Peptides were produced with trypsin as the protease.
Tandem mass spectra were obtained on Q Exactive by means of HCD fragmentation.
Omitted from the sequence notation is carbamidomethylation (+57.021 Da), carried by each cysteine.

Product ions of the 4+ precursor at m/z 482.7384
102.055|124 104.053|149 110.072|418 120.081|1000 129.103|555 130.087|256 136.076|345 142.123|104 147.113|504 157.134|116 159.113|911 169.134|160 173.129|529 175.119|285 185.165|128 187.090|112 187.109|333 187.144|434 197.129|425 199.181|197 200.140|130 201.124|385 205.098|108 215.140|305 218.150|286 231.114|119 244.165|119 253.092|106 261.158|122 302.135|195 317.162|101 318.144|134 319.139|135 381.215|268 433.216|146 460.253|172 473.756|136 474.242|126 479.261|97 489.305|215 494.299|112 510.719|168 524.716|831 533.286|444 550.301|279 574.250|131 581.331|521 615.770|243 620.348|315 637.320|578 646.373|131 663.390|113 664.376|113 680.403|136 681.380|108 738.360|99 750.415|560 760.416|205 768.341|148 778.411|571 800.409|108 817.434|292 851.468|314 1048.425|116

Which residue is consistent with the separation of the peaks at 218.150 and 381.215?
With a residue mass of 163.063, tyrosine (Y) matches the gap of 163.065.

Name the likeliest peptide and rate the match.
* HDWHQTGGEVTVSIYAK	near certain

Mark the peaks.
102.055: Imm-E, 110.072: Imm-H, 129.103: y_1-H2O, 130.087: y_1-NH3, 136.076: Imm-Y, 147.113: y_1, 200.140: y_2-H2O, 201.124: y_2-NH3, 218.150: y_2, 253.092: b_2, 381.215: y_3, 494.299: y_4, 524.716: b_9 2+, 574.250: b_10 2+, 581.331: y_5, 615.770: b_11-H2O 2+, 680.403: y_6, 1048.425: b_9

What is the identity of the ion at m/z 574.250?
The ion b_10 2+ gives the peak at m/z 574.250; it corresponds to the first 10 residues (HDWHQTGGEV), charge 2+.

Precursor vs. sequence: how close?
Using the theoretical m/z of 482.7379, one obtains an error of +1.1 ppm.